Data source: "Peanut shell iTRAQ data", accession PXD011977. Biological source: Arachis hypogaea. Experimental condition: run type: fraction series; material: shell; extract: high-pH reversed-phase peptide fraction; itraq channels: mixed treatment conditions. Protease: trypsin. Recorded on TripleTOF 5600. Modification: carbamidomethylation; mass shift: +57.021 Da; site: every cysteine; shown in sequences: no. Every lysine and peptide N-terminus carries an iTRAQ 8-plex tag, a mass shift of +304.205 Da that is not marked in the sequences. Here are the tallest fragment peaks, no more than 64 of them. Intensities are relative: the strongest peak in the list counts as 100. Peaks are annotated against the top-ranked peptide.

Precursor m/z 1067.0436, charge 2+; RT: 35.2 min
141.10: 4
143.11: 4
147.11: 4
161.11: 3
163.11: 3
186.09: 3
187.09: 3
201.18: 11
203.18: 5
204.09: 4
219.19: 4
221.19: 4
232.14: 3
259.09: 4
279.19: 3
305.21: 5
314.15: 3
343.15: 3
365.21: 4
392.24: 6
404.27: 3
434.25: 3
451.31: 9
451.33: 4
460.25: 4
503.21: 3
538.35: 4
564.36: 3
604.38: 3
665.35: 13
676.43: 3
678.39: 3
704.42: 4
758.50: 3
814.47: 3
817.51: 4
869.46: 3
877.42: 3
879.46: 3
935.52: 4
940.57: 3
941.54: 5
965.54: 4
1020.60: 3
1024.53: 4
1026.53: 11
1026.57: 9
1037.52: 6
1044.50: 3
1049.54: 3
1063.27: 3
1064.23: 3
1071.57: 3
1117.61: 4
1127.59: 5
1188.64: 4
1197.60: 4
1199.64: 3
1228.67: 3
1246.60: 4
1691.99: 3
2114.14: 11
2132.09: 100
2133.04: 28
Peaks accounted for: 232.14 (y2 +GR) | 460.25 (y4 +IN[Deamidated]) | 392.24 (b1 +S) | 935.52 (b7) | 1197.60 (b9 +FD) | 564.36 (a3) | 305.21 (whole tag)
Best candidate: SSLSAQGFDVVYDIN[Deamidated]GR
Probability correct: 35%
Precursor neutral mass: 2132.073 Da